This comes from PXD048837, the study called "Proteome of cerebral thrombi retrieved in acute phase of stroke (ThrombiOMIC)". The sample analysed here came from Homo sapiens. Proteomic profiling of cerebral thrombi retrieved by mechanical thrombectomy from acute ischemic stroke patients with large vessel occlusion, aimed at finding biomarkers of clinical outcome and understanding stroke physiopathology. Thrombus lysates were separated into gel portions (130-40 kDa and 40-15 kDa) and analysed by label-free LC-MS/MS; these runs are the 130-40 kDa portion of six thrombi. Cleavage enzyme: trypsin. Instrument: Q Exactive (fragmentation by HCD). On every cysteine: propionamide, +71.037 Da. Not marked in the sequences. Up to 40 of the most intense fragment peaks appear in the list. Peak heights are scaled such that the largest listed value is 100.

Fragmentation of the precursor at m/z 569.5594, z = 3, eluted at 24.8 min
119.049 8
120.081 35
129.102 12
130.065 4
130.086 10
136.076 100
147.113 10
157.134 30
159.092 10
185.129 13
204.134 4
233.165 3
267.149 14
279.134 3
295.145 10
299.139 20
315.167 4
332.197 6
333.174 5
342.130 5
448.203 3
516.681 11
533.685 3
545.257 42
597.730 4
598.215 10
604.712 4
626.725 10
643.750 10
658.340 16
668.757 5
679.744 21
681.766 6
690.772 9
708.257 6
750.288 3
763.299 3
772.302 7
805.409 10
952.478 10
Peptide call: YYWGGQYTWDMAK, carrying a calcium ion in place of two protons (+37.947 Da) at an undetermined site
Estimated probability: 0.40
Precursor neutral mass: 1705.656 Da
Identified fragments: y1-H2O 129.102 | y1-NH3 130.086 | imm(Y) 136.076 | y1 147.113 | imm(W) 159.092 | a2 299.139 | y10++ 597.730 | y11-H2O++ 681.766 | y11++ 690.772 | y12-H2O++ 763.299 | y12++ 772.302